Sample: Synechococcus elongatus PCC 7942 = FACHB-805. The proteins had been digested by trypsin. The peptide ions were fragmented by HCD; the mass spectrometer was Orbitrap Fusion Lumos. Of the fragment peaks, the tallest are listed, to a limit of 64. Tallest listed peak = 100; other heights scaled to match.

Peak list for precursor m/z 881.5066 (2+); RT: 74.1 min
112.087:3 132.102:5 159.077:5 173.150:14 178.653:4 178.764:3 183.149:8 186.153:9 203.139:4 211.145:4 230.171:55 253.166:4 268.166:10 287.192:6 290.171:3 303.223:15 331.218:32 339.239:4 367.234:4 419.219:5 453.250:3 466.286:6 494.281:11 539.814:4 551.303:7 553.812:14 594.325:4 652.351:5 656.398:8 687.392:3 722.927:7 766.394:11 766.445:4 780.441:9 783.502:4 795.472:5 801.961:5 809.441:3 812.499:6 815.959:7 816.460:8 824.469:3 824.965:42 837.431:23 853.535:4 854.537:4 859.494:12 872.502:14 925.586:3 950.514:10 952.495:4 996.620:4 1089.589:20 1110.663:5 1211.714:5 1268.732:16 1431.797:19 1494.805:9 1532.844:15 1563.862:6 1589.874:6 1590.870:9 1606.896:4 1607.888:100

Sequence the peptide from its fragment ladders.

Precursor record: m/z 881.5066 | charge 2+ | neutral mass 1760.999 Da.

The y-ion series, read from the C-terminus, with a start of 19.018 (water plus a proton):
y1 132.102: +113.084 = L/I
y2 203.139: +71.037 = A
y3 290.171: +87.032 = S
y? 656.398: +366.227 = residues not identified by this step
y? 812.499: +156.101 = R
y? 925.586: +113.087 = L/I
y? 996.620: +71.034 = A
y? 1110.663: +114.043 = N
y? 1211.714: +101.051 = T
y? 1268.732: +57.018 = G
y? 1431.797: +163.065 = Y
What remains between the final y ion and the whole peptide (MH+)? 330.21 = T with the terminal +229.16

Starting from a proton (1.007), the b series reads from the N-terminus:
b1 331.218: +330.211 = T with the terminal +229.16
b2 494.281: +163.063 = Y
b3 551.303: +57.022 = G
b4 652.351: +101.048 = T
b5 766.394: +114.043 = N
b6 837.431: +71.037 = A
b7 950.514: +113.083 = L/I

These steps get as far as [TMT6plex]-TYGTNALR[gap 366.227]SAL, leaving the gaps open. Read L as L or I.

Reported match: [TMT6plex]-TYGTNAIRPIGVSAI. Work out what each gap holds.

366.227 = PIGV (calculated 366.227)
The whole peptide comes to 1760.999 Da, against 1760.999 measured.

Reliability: 99%
Assignments:
| m/z | ion |
|---|---|
| 112.087 | Imm-R-NH3 |
| 132.102 | y1+ |
| 159.077 | int(GT) |
| 183.149 | int(PI-CO) |
| 203.139 | y2+ |
| 211.145 | int(PI) |
| 230.171 | cleaved tag |
| 268.166 | int(PIG) |
| 290.171 | y3+ |
| 303.223 | a1+ |
| 331.218 | b1+ |
| 367.234 | int(PIGV) |
| 466.286 | a2+ |
| 494.281 | b2+ |
| 551.303 | b3+ |
| 553.812 | b8++ |
| 652.351 | b4+ |
| 656.398 | y7+ |
| 687.392 | b11++ |
| 766.394 | b5+ |
| 780.441 | b13++ |
| 795.472 | y8-NH3+ |
| 809.441 | a6+ |
| 812.499 | y8+ |
| 815.959 | b14++ |
| 816.460 | b14++ 13C |
| 837.431 | b6+ |
| 872.502 | precursor-H2O++ |
| 925.586 | y9+ |
| 950.514 | b7+ |
| 996.620 | y10+ |
| 1089.589 | b8-NH3+ |
| 1110.663 | y11+ |
| 1211.714 | y12+ |
| 1268.732 | y13+ |
| 1431.797 | y14+ |